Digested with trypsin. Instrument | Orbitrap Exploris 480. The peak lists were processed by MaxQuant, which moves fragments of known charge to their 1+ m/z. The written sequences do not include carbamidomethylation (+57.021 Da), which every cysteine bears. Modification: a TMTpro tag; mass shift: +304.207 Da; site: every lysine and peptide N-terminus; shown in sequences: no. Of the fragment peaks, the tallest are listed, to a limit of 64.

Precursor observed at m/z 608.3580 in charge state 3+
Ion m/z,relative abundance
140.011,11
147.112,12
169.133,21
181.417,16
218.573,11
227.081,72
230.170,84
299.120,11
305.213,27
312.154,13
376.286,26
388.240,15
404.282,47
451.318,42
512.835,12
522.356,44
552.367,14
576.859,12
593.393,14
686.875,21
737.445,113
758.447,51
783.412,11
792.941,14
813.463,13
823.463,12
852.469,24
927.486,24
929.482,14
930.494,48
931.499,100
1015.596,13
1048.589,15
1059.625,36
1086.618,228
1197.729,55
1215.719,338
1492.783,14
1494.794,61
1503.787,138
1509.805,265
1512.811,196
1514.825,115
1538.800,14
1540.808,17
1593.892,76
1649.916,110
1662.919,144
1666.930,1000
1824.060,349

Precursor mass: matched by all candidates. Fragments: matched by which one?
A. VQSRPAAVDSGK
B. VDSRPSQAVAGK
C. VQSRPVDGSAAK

Answer: C, VQSRPVDGSAAK. How many b and y ions does each candidate match? 5 for A, 3 for B and 10 for C.

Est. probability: 99%
Peak annotations:
451.318	y1+
522.356	y2+
593.393	y3+
737.445	y5+
852.469	y6+
1048.589	y8+
404.282	b1+
388.240	b4++
1086.618	b7+
686.875	b11++
758.447	b4-NH3+
376.286	a1+
305.213	tag ion